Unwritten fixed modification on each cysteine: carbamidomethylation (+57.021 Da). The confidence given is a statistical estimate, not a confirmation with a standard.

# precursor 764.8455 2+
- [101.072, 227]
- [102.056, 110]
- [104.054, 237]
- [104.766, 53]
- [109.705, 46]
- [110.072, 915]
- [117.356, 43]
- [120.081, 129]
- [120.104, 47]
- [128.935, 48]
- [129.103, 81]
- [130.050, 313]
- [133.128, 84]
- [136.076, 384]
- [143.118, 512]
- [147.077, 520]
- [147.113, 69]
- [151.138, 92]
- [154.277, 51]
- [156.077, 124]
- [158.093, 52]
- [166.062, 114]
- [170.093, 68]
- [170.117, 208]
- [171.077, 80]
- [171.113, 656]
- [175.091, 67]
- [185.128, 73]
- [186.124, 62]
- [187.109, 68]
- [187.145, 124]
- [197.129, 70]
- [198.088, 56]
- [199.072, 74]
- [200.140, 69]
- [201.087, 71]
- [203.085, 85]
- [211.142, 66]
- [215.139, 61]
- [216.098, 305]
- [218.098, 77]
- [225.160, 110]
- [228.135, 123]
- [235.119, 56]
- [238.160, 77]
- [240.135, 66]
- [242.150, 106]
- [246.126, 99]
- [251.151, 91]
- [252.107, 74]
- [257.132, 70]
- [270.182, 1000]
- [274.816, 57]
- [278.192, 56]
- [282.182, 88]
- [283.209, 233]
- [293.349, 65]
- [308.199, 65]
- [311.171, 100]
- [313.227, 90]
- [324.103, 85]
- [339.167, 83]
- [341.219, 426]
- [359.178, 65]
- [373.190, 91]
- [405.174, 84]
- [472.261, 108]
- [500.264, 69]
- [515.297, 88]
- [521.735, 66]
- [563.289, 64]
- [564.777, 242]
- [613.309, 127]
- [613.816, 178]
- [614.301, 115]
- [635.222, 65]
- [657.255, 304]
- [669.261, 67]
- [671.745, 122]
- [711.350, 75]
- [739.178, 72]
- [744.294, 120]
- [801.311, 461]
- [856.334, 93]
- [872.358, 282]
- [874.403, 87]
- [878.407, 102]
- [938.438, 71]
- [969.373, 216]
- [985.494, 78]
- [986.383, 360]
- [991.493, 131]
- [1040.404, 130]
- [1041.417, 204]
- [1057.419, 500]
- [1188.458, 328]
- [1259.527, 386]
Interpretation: GLVAMANAGSHDNGSQ 0.99
Formula: C60H97N21O24S; Calculated mass: 1527.6736 Da; Precursor error: +1.9 ppm
Ions assigned: 101.072 Q immonium, 104.054 M immonium, 110.072 H immonium, 130.050 y1-NH3, 143.118 a2, 147.077 y1, 171.113 b2, 175.091 internal AM-CO, 203.085 internal AM, 216.098 y2-H2O, 270.182 b3, 313.227 a4, 341.219 b4, 373.190 internal VAMA, 405.174 y4, 472.261 b5, 657.255 y6, 711.350 b8-NH3, 744.294 y7, 801.311 y8, 872.358 y9, 969.373 y10-NH3, 986.383 y10, 991.493 b11-H2O, 1040.404 y11-NH3, 1057.419 y11, 1188.458 y12, 1259.527 y13

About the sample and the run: The specimen is from Homo sapiens. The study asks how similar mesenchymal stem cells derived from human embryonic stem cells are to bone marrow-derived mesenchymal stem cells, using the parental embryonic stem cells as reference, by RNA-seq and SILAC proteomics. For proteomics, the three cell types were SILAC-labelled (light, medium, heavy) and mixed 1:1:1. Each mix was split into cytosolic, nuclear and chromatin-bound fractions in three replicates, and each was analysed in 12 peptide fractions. Sample details: material: cultured cells; method: SILAC triplex (light, medium, heavy), Q Exactive HCD DDA; mixed cell types: embryonic stem cells, embryonic stem cell-derived MSC, bone marrow-derived MSC; extract: chromatin-bound protein fraction; fraction: 4. Fragmented by HCD.